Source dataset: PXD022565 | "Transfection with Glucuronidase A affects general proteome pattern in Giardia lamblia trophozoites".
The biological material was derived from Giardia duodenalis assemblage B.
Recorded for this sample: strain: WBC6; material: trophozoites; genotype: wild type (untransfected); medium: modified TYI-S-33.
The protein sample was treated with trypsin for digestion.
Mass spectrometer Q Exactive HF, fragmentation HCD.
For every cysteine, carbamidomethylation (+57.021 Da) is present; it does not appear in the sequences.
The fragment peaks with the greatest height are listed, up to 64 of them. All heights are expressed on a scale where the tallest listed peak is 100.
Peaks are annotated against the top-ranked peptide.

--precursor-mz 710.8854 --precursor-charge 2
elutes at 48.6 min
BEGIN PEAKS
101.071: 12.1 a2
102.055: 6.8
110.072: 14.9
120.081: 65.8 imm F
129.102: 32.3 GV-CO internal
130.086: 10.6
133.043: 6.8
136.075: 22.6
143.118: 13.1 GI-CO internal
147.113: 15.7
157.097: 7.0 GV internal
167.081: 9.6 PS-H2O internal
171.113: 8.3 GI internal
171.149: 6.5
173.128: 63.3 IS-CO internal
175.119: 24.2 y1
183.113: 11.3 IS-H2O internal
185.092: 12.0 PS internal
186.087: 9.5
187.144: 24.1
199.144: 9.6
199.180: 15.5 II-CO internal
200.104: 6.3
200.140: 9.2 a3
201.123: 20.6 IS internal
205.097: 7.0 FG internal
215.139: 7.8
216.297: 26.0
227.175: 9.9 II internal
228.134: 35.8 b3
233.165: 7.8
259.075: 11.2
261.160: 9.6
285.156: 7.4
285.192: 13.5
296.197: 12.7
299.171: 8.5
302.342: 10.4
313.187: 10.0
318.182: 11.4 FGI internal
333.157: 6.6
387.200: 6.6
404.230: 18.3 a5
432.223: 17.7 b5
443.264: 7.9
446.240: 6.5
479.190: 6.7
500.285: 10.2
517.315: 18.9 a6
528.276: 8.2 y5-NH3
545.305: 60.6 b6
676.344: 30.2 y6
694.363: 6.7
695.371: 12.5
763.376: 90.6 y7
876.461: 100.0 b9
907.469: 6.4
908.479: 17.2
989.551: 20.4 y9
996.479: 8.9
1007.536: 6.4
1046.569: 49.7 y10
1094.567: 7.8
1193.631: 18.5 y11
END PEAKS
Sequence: AGVFGIISMPSSVR
Certainty: secure
Elemental formula: C63H105N17O18S; Theoretical neutral mass: 1419.7544 Da; Share of listed intensity explained: 68%; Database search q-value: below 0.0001; From protein: RNase L inhibitor (QR46_1791, A0A132NVX7); Precursor neutral mass: 1419.756 Da; Order not fixed by the main ion series: A1-V3, P10-V13